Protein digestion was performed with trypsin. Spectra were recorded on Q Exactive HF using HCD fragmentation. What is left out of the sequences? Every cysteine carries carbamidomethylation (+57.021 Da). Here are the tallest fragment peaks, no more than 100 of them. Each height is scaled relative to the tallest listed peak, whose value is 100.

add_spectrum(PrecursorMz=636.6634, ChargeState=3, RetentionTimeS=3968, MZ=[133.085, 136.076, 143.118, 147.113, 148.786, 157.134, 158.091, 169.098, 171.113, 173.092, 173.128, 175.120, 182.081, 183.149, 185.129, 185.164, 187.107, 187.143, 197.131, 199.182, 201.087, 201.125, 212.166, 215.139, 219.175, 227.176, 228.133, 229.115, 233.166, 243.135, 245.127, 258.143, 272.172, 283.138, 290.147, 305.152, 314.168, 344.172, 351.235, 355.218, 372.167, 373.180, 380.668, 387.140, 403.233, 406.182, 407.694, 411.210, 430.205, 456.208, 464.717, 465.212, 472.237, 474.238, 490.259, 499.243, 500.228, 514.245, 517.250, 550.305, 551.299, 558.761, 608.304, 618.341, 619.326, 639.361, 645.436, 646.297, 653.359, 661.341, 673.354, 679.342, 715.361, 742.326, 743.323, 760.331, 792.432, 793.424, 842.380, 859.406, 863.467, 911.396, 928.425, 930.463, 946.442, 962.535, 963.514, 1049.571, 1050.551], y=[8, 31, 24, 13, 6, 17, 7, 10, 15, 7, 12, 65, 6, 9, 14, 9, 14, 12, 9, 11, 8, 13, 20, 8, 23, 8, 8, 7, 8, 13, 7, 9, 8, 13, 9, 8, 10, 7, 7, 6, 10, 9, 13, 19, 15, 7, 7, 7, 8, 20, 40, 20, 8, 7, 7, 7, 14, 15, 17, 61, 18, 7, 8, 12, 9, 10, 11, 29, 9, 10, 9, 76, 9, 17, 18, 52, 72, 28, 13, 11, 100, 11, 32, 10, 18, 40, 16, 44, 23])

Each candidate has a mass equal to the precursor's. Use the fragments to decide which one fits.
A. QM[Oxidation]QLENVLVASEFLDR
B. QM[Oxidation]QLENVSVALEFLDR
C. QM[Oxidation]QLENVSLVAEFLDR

Choice B (QM[Oxidation]QLENVSVALEFLDR). Matches (b and y ions) = 10 for A, 14 for B and 12 for C.

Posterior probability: 99%
Labelled peaks: 175.120 [y1], 290.147 [y2], 403.233 [y3], 550.305 [y4], 679.342 [y5], 792.432 [y6], 863.467 [y7], 962.535 [y8], 1049.571 [y9], 517.250 [b4], 646.297 [b5], 760.331 [b6], 859.406 [b7], 946.442 [b8], 158.091 [y1-NH3], 661.341 [y5-H2O], 387.140 [b3-NH3], 499.243 [b4-H2O], 500.228 [b4-NH3], 742.326 [b6-H2O], 743.323 [b6-NH3], 842.380 [b7-NH3], 928.425 [b8-H2O], 143.118 [int VA-CO], 157.134 [int AL-CO], 169.098 [int VS-H2O], 171.113 [int VA], 185.129 [int AL], 187.107 [int VS], 215.139 [int LE-CO], 243.135 [int LE]